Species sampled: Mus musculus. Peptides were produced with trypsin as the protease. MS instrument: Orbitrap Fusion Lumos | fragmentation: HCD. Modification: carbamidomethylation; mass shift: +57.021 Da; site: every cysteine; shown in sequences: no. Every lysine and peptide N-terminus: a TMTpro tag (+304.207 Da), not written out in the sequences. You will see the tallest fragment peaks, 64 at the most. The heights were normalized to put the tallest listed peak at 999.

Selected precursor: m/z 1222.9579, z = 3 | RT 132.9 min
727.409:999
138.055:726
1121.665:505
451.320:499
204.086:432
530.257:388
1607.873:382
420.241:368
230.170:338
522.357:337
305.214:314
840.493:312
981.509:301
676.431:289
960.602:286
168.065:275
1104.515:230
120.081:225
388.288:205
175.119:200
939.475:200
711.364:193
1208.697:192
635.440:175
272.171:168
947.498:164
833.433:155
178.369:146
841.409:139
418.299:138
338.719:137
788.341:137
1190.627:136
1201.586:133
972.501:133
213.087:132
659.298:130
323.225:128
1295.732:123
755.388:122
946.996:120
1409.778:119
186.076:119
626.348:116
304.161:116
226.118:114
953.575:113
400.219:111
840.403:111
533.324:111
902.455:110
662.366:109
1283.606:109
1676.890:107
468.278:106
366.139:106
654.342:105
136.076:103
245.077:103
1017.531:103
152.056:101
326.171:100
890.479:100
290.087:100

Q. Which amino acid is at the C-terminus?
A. That is arginine (R).

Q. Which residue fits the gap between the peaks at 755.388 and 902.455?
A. Here the gap is 147.067, a match for phenylalanine (F) with its residue mass of 147.068.

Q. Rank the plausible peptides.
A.
- DSFTFSDEKLNS[+79.9663]PTNSSPALLPSAVTPR, probability 0.99

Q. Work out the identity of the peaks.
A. 727.41 [y7] | 1121.67 [y11] | 1607.87 [y16] | 420.24 [b1] | 305.21 [whole tag] | 840.49 [y8] | 981.51 [b12-H3PO4(2+)] | 1104.52 [b7] | 120.08 [F immonium] | 175.12 [y1] | 1208.70 [y12] | 272.17 [y2] | 947.50 [b11(2+) M+1] | 833.43 [b9(2+)] | 1295.73 [y13] | 755.39 [b4] | 947.00 [b11(2+)] | 1409.78 [y14] | 626.35 [a3] | 953.58 [y9] | 902.46 [b5] | 1676.89 [y17-H3PO4] | 654.34 [b3]

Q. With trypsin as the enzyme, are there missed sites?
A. 1 missed, following K9.

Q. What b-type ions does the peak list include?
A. b1, b3, b4, b5, b7, b9 and b11.

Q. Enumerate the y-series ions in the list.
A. y1, y2, y7, y8, y9, y11, y12, y13, y14 and y16.